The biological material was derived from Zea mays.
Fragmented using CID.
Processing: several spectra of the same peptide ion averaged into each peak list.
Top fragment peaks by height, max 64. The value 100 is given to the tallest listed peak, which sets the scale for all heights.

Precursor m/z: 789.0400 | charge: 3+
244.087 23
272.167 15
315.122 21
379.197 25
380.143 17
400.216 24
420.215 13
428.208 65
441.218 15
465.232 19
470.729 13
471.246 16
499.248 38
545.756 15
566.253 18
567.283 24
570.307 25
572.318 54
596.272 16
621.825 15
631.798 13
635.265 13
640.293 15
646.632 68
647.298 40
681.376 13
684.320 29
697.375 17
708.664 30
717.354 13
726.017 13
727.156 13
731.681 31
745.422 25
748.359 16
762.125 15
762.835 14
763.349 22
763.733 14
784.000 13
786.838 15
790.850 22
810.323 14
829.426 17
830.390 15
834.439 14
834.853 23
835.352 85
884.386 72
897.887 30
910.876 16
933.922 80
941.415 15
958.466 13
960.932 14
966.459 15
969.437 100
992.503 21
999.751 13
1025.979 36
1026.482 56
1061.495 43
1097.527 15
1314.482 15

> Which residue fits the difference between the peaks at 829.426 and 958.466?
gap=129.040; residue=glutamate (E); residue mass=129.043

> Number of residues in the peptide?
The peptide is 21 residues long.

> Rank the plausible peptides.
  GDAAIAVVHEADEEEQEHIFR (99%)

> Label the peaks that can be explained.
572.318: y4, 829.426: y6, 958.466: y7, 834.853: y13^2, 884.386: y14^2, 933.922: y15^2, 969.437: y16^2, 1025.979: y17^2, 1061.495: y18^2, 731.681: y19^3, 244.087: b3, 315.122: b4, 428.208: b5, 499.248: b6, 697.375: b8, 834.439: b9, 470.729: y7-18^2, 960.932: y16-17^2, 400.216: a5, 471.246: a6, 465.232: VVHE internal, 1026.482: y17^2 13C